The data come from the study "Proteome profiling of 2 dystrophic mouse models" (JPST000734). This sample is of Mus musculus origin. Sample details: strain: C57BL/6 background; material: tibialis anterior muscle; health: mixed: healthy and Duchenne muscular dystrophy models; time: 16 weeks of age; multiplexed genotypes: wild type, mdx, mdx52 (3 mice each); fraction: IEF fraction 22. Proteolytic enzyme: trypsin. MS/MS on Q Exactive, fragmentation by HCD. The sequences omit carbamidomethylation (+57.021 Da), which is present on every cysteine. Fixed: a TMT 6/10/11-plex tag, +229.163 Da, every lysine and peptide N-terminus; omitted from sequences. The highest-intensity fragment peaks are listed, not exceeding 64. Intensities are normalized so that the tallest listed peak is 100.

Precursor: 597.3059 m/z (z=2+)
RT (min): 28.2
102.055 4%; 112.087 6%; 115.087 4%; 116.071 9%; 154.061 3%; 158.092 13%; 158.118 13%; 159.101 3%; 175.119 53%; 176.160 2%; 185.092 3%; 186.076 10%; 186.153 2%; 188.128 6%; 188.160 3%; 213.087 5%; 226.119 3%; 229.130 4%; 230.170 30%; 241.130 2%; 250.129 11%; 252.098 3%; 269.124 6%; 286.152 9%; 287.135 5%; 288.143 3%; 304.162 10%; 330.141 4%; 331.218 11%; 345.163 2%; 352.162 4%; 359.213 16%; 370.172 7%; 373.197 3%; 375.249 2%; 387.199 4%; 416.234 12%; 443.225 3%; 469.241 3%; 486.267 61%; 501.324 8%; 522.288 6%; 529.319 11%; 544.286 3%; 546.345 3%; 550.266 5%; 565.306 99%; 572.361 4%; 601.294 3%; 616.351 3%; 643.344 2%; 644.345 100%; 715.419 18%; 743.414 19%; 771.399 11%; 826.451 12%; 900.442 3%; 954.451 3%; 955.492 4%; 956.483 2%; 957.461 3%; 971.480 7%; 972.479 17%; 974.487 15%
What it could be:
- EGLDVM[Oxidation]ER, high
Matched intensity: 73%; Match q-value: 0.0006; Organism: Mus musculus; Order taken from the database: none
Fragment ions:
imm. E 102.055
imm. R-NH3 112.087
y1-NH3 158.092
y1 175.119
cleaved tag 230.170
y2-H2O 286.152
y2-NH3 287.135
y2 304.162
a1 331.218
b1 359.213
y3-CH4SO 387.199
b2 416.234
y4-CH4SO 486.267
a3 501.324
b3 529.319
y4 550.266
p-CH4SO(2+) 565.306
y5-CH4SO 601.294
a4 616.351
b4 644.345
a5 715.419
b5 743.414
y7-CH4SO 771.399
b6-CH4SO 826.451
b7-CH4SO 955.492